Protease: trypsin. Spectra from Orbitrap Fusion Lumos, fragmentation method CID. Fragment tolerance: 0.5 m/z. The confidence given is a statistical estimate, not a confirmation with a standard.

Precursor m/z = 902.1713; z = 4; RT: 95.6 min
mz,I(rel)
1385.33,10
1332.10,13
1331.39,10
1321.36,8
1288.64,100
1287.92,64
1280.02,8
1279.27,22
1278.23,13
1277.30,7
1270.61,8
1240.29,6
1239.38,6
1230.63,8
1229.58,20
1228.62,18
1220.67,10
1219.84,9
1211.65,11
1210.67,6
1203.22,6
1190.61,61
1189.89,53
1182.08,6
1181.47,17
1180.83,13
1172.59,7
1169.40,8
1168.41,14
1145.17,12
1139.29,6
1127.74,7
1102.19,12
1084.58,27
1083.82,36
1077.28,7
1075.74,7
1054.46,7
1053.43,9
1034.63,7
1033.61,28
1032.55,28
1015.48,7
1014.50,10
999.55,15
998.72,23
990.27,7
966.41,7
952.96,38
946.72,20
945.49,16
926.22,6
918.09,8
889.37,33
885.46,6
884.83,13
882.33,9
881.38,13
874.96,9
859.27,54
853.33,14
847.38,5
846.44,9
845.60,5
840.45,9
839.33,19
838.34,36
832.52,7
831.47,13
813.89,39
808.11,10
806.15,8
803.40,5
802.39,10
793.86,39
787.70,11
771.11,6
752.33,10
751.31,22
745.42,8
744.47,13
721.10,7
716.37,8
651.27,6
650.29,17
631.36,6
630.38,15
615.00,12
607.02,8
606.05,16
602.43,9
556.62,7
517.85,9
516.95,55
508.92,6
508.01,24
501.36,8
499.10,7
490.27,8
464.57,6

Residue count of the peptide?
32 residues.

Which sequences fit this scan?
[TMT6plex]-GTLENSNSPVPEFSHGIGISNADSQSTC[Carbamidomethyl]DAER
Estimated confidence: 0.99
Could also be: none close

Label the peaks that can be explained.
490.27 = y4, 501.36 = b3, 516.95 = b8^2+, 602.43 = a4, 630.38 = b4, 631.36 = b4 isotope, 650.29 = y5, 651.27 = y5 isotope, 744.47 = b5, 745.42 = b5 isotope, 751.31 = y6, 752.33 = y6 isotope, 831.47 = b6, 832.52 = b6 isotope, 838.34 = y7, 839.33 = y7 isotope, 945.49 = b7, 966.41 = y8, 998.72 = b17^2+, 1014.50 = b8-18, 1032.55 = b8, 1053.43 = y9, 1054.46 = y9 isotope, 1083.82 = b19^2+, 1168.41 = y10, 1169.40 = y10 isotope, 1189.89 = y22^2+, 1211.65 = b10-17, 1219.84 = b22^2+, 1228.62 = b10, 1277.30 = b23^2+, 1287.92 = y24^2+, 1331.39 = y25^2+